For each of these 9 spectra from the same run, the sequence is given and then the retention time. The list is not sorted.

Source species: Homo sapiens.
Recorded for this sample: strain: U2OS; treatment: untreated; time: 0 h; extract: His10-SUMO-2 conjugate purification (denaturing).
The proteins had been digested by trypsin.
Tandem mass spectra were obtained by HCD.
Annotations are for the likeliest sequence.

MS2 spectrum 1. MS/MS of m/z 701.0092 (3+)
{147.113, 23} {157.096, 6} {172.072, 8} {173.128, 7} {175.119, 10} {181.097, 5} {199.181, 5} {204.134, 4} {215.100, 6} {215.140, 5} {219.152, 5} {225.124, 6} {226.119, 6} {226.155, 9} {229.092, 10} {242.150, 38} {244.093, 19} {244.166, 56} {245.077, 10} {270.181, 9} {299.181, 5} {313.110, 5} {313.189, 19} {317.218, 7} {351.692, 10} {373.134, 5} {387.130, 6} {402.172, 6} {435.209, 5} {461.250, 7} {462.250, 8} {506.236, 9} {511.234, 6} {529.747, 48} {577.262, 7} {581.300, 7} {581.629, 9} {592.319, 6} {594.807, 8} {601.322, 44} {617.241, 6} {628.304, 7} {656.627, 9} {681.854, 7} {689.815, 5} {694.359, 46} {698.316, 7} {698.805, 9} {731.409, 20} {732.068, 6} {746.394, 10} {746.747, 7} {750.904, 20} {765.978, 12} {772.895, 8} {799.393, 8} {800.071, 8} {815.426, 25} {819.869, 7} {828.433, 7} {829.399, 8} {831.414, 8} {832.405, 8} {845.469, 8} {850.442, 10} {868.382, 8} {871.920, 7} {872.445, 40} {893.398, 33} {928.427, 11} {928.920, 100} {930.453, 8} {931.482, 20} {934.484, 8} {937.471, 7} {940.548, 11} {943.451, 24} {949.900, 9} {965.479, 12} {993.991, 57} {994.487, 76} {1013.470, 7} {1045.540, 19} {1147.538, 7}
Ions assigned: [(147.113, "y1 +K"), (244.166, "y2 +P"), (1045.540, "y8"), (601.322, "y9(2+) +R"), (694.359, "y10(2+) +W"), (750.904, "y11(2+) +L"), (872.445, "y13(2+) +DQ"), (965.479, "y15(2+) +GE"), (993.991, "y16(2+) +G"), (172.072, "b2 +(carb)-AG"), (229.092, "b3 +G"), (226.155, "y2-18"), (592.319, "y9-18(2+)"), (244.093, "internal GGE"), (373.134, "internal EDQ"), (994.487, "y16(2+) iso1")]
Sequence: (carb)-AGGEDQLWRPYYSYKPK
Posterior probability: 99%
Recorded at 72.8 min

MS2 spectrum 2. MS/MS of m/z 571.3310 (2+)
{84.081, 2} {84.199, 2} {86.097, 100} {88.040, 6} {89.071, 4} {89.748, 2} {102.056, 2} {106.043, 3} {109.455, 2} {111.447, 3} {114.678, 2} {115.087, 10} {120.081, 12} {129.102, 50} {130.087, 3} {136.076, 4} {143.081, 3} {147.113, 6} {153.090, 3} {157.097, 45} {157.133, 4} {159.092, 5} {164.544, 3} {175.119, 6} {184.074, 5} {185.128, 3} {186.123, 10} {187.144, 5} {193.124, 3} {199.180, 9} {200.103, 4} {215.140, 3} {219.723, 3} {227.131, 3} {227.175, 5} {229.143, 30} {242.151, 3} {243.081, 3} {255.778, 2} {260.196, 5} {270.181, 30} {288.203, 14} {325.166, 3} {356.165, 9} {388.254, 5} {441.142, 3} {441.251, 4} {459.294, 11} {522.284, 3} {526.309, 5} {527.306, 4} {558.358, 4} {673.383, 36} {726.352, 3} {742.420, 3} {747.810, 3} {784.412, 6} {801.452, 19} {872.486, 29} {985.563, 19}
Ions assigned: [(147.113, "y1 +K"), (260.196, "y2 +L"), (388.254, "y3 +Q"), (459.294, "y4 +A"), (558.358, "y5 +V"), (673.383, "y6 +D"), (801.452, "y7 +Q"), (872.486, "y8 +A"), (985.563, "y9 +L"), (157.097, "b1 +(carb)-I"), (270.181, "b2 +L"), (130.087, "y1-17"), (784.412, "y7-17"), (129.102, "a1"), (157.133, "internal LA-28"), (185.128, "internal LA"), (200.103, "internal AQ"), (242.151, "internal QL"), (84.081, "Imm-K-17"), (86.097, "Imm-L/I"), (88.040, "Imm-D")]
Sequence: (carb)-ILAQDVAQLK
Posterior probability: 99%
Recorded at 94.9 min

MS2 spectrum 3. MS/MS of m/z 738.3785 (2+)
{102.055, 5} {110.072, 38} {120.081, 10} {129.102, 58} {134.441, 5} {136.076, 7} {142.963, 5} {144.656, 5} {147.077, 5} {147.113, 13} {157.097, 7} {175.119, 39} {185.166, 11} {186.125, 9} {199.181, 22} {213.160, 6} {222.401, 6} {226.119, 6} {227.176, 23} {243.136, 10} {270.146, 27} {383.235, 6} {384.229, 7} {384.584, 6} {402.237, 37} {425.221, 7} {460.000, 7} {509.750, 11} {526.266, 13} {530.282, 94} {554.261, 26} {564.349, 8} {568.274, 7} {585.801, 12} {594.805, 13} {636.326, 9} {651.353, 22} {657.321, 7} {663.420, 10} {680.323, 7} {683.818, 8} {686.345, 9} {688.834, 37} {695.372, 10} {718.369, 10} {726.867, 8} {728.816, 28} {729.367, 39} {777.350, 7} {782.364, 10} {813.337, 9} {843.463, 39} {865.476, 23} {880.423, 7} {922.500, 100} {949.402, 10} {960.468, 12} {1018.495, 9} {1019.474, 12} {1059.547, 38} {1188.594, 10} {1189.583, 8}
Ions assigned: [(175.119, "y1 +R"), (564.349, "y4 +YLL"), (663.420, "y5 +V"), (865.476, "y7 +SD"), (922.500, "y8 +G"), (1059.547, "y9 +H"), (530.282, "y9(2+)"), (1188.594, "y10 +E"), (594.805, "y10(2+)"), (651.353, "y11(2+) +L"), (554.261, "b5"), (813.337, "b8 +GSD"), (585.801, "y10-18(2+)"), (686.345, "y12-17(2+)"), (270.146, "b3-18"), (147.077, "a2"), (526.266, "a5"), (729.367, "precursor-18(2+)"), (199.181, "internal LL-28"), (227.176, "internal LL"), (243.136, "internal LE"), (102.055, "Imm-E"), (110.072, "Imm-H"), (136.076, "Imm-Y")]
Sequence: SSLEHGSDVYLLR
Posterior probability: 99%
Recorded at 52.5 min

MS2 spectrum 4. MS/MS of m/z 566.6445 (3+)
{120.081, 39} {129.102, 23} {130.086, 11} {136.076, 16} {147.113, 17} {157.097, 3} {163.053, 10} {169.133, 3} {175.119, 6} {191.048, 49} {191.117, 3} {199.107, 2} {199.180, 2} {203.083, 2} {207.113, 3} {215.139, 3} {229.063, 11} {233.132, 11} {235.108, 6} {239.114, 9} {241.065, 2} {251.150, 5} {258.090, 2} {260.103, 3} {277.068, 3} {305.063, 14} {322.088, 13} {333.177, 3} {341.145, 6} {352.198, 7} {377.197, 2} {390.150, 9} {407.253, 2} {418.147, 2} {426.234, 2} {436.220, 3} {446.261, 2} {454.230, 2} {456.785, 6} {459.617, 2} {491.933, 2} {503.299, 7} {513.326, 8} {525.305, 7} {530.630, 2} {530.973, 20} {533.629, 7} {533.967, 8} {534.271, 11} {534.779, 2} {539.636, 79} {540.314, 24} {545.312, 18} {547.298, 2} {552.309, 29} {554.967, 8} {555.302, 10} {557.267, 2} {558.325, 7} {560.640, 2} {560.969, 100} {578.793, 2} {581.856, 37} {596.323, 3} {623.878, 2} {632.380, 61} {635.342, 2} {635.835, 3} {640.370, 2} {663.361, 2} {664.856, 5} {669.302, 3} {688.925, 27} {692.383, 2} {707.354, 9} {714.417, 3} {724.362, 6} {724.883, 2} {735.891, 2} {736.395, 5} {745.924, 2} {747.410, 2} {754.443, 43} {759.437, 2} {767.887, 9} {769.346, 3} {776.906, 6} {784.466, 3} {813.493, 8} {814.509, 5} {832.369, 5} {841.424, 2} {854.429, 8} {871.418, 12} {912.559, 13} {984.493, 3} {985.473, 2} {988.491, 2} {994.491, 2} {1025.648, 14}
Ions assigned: [(147.113, "y1 +K"), (558.325, "y6"), (714.417, "y7 +R"), (813.493, "y8 +V"), (407.253, "y8(2+)"), (912.559, "y9 +V"), (456.785, "y9(2+)"), (1025.648, "y10 +L"), (513.326, "y10(2+)"), (581.856, "y11(2+) +H"), (632.380, "y12(2+) +T"), (688.925, "y13(2+) +L"), (459.617, "y13(3+)"), (754.443, "y14(2+) +M"), (503.299, "y14(3+)"), (191.048, "b1 +(carb)-M(ox)"), (322.088, "b2 +M"), (984.493, "b8"), (129.102, "y1-18"), (130.086, "y1-17"), (540.314, "y6-18"), (745.924, "y14-17(2+)"), (258.090, "b2-64"), (163.053, "a1"), (545.312, "precursor-64(3+)"), (560.640, "precursor-18(3+)"), (560.969, "precursor-17(3+)"), (215.139, "internal LT"), (239.114, "internal TH"), (251.150, "internal HL"), (352.198, "internal LTH")]
Sequence: (carb)-M(ox)MLTHLVVRPGLGSK
Posterior probability: 98%
Recorded at 74.7 min

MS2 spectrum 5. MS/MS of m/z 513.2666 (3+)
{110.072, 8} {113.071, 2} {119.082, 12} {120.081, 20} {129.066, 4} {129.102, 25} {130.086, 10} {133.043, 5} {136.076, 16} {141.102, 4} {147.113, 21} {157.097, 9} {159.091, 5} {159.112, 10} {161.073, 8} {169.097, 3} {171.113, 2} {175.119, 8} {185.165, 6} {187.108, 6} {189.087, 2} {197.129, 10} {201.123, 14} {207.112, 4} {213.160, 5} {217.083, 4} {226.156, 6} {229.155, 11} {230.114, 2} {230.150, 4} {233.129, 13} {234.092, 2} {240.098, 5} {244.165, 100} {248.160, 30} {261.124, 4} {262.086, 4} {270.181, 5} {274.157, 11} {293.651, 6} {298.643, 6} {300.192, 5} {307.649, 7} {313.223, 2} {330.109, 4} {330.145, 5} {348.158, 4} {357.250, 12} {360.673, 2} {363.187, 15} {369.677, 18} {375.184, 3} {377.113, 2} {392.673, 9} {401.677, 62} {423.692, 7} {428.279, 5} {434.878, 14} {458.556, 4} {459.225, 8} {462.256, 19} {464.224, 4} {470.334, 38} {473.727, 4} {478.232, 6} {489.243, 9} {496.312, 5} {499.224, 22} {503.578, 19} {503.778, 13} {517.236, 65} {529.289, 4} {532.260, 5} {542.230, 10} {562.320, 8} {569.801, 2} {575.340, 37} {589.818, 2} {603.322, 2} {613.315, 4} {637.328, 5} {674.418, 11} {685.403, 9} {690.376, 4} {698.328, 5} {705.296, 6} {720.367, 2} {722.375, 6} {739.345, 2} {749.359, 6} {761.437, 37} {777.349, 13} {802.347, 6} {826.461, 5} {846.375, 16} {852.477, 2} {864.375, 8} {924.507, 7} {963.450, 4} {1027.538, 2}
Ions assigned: [(147.113, "y1 +K"), (248.160, "y2 +T"), (363.187, "y3 +D"), (462.256, "y4 +V"), (575.340, "y5 +L"), (674.418, "y6 +V"), (761.437, "y7 +S"), (924.507, "y8 +Y"), (517.236, "b5"), (307.649, "b6(2+) +P"), (777.349, "b7 +Y"), (864.375, "b8 +S"), (963.450, "b9 +V"), (129.102, "y1-18"), (130.086, "y1-17"), (230.150, "y2-18"), (499.224, "b5-18"), (298.643, "b6-18(2+)"), (846.375, "b8-18"), (423.692, "b8-18(2+)"), (489.243, "a5"), (749.359, "a7"), (300.192, "internal SVL"), (330.145, "internal SPY-18"), (348.158, "internal SPY"), (136.076, "Imm-Y")]
Sequence: RESGSPYSVLVDTK
Posterior probability: 99%
Recorded at 48.5 min

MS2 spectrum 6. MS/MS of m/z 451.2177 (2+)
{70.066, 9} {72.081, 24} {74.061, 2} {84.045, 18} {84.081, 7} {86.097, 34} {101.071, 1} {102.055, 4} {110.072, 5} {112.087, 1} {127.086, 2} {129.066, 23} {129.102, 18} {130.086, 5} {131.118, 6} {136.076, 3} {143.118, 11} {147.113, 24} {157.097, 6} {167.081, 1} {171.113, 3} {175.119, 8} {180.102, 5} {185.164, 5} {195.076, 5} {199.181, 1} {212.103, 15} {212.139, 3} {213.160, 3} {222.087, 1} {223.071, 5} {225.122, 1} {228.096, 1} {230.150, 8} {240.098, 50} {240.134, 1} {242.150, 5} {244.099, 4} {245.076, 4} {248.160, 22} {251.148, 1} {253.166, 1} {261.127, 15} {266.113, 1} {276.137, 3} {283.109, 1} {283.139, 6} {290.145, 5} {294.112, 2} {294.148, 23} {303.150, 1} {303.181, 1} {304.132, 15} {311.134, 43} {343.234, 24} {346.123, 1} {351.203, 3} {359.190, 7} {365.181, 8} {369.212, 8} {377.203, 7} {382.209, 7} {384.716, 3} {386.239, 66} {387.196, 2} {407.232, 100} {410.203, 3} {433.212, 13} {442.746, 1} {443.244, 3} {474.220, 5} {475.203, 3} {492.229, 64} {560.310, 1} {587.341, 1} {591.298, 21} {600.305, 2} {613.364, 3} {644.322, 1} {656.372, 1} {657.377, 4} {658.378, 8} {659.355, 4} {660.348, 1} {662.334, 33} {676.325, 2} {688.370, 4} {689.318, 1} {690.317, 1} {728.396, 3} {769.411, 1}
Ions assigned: [(147.113, "y1 +K"), (248.160, "y2 +T"), (377.203, "y3 +E"), (492.229, "y4 +D"), (591.298, "y5 +V"), (662.334, "y6 +A"), (240.098, "b2 +(pyro)-QQ"), (311.134, "b3 +A"), (410.203, "b4 +V"), (129.102, "y1-18"), (130.086, "y1-17"), (230.150, "y2-18"), (359.190, "y3-18"), (474.220, "y4-18"), (475.203, "y4-17"), (644.322, "y6-18"), (222.087, "b2-18"), (223.071, "b2-17"), (84.045, "a1"), (212.103, "a2"), (283.139, "a3"), (382.209, "a4"), (143.118, "internal AV-28"), (171.113, "internal AV"), (245.076, "internal DE"), (346.123, "internal DET"), (72.081, "Imm-V"), (74.061, "Imm-T"), (84.081, "Imm-K-17"), (101.071, "Imm-Q"), (102.055, "Imm-E")]
Sequence: (pyro)-QQAVDETK
Posterior probability: 99%
Recorded at 12.6 min

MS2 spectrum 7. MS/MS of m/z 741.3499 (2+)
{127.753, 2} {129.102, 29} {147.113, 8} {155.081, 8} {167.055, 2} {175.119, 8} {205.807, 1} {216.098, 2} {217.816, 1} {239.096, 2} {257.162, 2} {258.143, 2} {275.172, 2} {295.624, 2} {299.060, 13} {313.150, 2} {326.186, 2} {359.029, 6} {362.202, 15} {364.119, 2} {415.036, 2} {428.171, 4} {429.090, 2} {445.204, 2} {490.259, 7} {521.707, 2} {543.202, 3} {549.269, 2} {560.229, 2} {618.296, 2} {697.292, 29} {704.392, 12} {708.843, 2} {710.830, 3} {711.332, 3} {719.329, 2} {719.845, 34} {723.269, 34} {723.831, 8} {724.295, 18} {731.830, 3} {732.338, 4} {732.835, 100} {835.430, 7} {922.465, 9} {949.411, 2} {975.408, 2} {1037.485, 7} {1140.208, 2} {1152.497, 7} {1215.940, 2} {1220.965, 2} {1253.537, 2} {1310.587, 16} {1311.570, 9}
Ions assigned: [(147.113, "y1 +K"), (275.172, "y2 +Q"), (362.202, "y3 +S"), (490.259, "y4 +Q"), (704.392, "y6 +TL"), (835.430, "y7 +M"), (922.465, "y8 +S"), (1037.485, "y9 +D"), (1310.587, "y12 +GTD"), (445.204, "b4"), (560.229, "b5 +D"), (129.102, "y1-18"), (257.162, "y2-18"), (258.143, "y2-17"), (313.150, "b3-17"), (428.171, "b4-17"), (543.202, "b5-17"), (975.408, "b9-17"), (732.338, "precursor-18(2+)"), (732.835, "precursor-17(2+)"), (216.098, "internal QS")]
Sequence: (carb)-KGTDDSMTLQSQK
Posterior probability: 99%
Recorded at 23.0 min

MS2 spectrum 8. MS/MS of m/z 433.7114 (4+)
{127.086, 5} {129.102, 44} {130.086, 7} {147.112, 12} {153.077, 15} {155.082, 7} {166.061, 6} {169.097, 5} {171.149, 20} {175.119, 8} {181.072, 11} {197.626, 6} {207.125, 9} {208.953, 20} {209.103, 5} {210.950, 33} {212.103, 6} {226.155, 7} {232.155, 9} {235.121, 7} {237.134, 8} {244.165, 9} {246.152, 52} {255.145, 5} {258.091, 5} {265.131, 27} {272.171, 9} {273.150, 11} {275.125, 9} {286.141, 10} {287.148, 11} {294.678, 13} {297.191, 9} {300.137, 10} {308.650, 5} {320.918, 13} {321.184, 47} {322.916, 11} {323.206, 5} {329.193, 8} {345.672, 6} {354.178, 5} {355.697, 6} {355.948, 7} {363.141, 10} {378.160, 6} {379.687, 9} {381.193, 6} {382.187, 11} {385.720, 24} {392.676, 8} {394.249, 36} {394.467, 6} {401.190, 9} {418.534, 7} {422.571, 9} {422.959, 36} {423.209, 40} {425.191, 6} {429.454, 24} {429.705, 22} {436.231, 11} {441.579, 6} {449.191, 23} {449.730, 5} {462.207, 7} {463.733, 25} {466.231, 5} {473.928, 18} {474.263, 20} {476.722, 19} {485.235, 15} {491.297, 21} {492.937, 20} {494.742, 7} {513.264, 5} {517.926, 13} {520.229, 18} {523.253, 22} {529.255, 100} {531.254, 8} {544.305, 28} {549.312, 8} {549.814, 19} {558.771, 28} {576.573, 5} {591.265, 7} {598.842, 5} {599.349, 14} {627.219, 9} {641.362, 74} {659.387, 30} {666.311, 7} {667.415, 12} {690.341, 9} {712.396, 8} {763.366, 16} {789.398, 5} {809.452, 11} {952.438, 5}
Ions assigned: [(175.119, "y1 +R"), (272.171, "y2 +P"), (529.255, "y4 +PC(cam)"), (265.131, "y4(2+)"), (666.311, "y5 +H"), (763.366, "y6 +P"), (382.187, "y6(2+)"), (466.231, "y8(2+) +PA"), (494.742, "y9(2+) +G"), (523.253, "y10(2+) +G"), (558.771, "y11(2+) +A"), (418.534, "y12(3+) +H"), (517.926, "y15(3+) +AQV"), (181.072, "b1 +(carb)-H"), (308.650, "b5(2+)"), (401.190, "b8(2+) +AGG"), (485.235, "b10(2+) +PA"), (255.145, "y2-17"), (363.141, "b3-17"), (462.207, "b4-17"), (300.137, "b5-17(2+)"), (392.676, "b8-17(2+)"), (952.438, "b10-17"), (476.722, "b10-17(2+)"), (153.077, "a1"), (429.454, "precursor-17(4+)"), (212.103, "internal GGP"), (436.231, "internal AQVH"), (429.705, "precursor-17(4+) iso1")]
Sequence: (carb)-HAQVHAGGPAPHPC(cam)PR
Posterior probability: 99%
Recorded at 14.3 min

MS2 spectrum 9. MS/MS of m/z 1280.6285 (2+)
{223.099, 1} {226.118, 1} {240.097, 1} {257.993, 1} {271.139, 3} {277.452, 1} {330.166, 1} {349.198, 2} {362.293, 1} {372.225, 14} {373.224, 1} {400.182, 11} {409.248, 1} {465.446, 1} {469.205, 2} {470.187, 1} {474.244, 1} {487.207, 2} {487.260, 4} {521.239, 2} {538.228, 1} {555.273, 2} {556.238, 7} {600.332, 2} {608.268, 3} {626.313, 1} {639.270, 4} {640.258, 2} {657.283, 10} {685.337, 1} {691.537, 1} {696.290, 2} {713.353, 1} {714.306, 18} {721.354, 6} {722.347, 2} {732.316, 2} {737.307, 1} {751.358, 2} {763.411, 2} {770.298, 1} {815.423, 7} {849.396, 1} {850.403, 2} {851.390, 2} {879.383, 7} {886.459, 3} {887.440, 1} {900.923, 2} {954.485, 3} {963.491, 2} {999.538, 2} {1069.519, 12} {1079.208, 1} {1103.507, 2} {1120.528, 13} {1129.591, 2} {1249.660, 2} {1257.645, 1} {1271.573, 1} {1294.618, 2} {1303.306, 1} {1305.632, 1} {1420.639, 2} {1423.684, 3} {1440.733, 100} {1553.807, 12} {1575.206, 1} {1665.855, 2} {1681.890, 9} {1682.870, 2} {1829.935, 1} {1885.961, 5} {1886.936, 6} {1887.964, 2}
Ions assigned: [(372.225, "y3 +PQK"), (600.332, "y5 +ID"), (815.423, "y7 +SQ"), (886.459, "y8 +A"), (999.538, "y9 +L"), (1440.733, "y13"), (1553.807, "y14 +I"), (1681.890, "y15 +Q"), (1885.961, "y17 +GF"), (271.139, "b2 +(carb)-NL"), (400.182, "b3 +E"), (487.207, "b4 +S"), (732.316, "b7 +STG"), (879.383, "b8 +F"), (1120.528, "b10 +QI"), (1423.684, "y13-17"), (469.205, "b4-18"), (470.187, "b4-17"), (556.238, "b5-18"), (657.283, "b6-18"), (714.306, "b7-18"), (1103.507, "b10-17"), (851.390, "a8"), (226.118, "internal PQ"), (330.166, "internal LES"), (555.273, "internal PSQEL"), (626.313, "internal PSQELA")]
Sequence: (carb)-NLESSTGFQIPSQELASQIDPQK
Posterior probability: 99%
Recorded at 105.4 min